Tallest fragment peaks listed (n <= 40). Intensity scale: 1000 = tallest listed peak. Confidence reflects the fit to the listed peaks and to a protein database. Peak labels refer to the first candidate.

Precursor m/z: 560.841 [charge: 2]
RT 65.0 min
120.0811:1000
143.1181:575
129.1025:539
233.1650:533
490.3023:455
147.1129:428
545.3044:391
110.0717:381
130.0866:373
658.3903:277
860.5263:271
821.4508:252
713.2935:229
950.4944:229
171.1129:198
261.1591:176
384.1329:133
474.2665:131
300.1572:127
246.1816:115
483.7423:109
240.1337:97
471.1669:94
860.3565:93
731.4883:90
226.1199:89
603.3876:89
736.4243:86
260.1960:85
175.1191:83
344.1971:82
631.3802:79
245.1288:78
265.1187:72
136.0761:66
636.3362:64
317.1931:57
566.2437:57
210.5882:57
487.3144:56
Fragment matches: 147.11 [y1], 246.18 [y2], 490.30 [y4], 603.39 [y5], 731.49 [y6], 860.53 [y7], 487.31 [y8²⁺], 261.16 [b2], 631.38 [b5], 129.10 [y1-H2O], 130.09 [y1-NH3], 233.17 [a2], 245.13 [int. PF], 344.20 [int. PFV], 120.08 [immonium F]
Assignment: FIEKIPFVK, 99%
Mods: none
Theoretical neutral mass: 1119.6692 Da
Intensity explained: 52%
Cleavages seen: 7 of 8
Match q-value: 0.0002
Source protein: Uncharacterized protein (CD630_21330, Q185S0)
Position in protein: 28-36
Neutral mass: 1119.667 Da

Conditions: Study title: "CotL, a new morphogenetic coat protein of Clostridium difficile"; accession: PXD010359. Species of origin: Clostridioides difficile 630. Conditions of this sample: strain: 630; material: spores; extract: total spore proteins, urea 8 M. The protease here was trypsin. How were the spectra acquired? On Q Exactive HF, using HCD.